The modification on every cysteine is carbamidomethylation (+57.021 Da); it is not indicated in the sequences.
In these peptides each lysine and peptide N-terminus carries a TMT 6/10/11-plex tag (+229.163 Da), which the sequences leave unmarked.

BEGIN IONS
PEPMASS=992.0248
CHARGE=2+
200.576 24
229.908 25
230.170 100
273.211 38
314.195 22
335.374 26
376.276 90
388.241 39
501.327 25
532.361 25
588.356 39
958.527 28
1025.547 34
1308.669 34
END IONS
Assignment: ASLSSPADSYNEGVK
Match confidence: very high
Precursor mass error: -0.6 ppm
Matched intensity: 77%
Cleavages seen: 7 of 14
Source protein: Focal adhesion kinase 1 (PTK2, Q05397)
Protein positions: 889-903
Protein's organism: Homo sapiens
Neutral mass: 1982.035 Da
Specificity: one end was not made by the enzyme
Order taken from the database: A1-S2, P6-D8, S9-E12, G13-V14
Peak assignments:
* 230.170 = whole tag
* 273.211 = a1
* 376.276 = y1
* 388.241 = b2
* 501.327 = b3
* 532.361 = y3
* 588.356 = b4
* 1025.547 = y7
* 1308.669 = y10

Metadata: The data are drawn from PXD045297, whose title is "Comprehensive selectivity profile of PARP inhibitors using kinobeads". Species of origin: Homo sapiens. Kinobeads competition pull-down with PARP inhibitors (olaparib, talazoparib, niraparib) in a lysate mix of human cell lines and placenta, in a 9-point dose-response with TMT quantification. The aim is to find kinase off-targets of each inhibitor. The sample: material: lysate mix of HEK293, K-562, HepG2 cells and placenta; method: kinobeads pull-down, TMT labelled. Proteins were cut into peptides with trypsin.